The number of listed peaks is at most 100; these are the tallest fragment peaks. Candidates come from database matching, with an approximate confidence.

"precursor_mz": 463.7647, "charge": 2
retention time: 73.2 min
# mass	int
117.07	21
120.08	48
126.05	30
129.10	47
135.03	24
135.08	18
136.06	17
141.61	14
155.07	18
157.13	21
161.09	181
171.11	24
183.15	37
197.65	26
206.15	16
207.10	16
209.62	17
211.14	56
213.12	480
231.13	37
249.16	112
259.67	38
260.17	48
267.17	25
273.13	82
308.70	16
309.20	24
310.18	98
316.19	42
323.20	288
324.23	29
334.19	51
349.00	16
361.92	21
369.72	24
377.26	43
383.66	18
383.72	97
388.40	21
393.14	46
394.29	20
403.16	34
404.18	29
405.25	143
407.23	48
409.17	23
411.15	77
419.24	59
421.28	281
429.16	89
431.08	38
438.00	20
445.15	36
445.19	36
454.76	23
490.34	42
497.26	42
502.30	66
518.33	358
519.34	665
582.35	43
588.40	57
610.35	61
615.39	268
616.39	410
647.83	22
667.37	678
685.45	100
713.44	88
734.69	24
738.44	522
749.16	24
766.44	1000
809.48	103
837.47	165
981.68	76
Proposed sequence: RPGWLGVAA (95%)
Modified residues: none | Calculated mass: 925.5134 Da | Share of listed intensity explained: 38% | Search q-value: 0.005 | Species: Homo sapiens | Precursor neutral mass: 925.515 Da | Stretches of unproven order: R1-W4
Annotation:
161.09	y(2)+
334.19	b(6)++
383.72	b(7)++
419.24	b(8)++
454.76	parent-H2O++
497.26	b(4)+
582.35	a(5)+
610.35	b(5)+
667.37	b(6)+
738.44	a(7)+
766.44	b(7)+
809.48	a(8)+
837.47	b(8)+

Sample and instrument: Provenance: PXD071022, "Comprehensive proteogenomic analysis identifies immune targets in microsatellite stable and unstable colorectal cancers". Biological source: Homo sapiens. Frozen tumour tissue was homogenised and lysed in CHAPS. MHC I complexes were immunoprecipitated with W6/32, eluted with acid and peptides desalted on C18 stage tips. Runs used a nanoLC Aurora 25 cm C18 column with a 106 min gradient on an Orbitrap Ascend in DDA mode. Sample conditions: material: primary tumor tissue (large intestine); clinical group: mucinous adenocarcinoma; extract: HLA class I peptides (W6/32 immunoprecipitation). The peptides under study were measured in the absence of a protease digestion step. Measured on Orbitrap Ascend.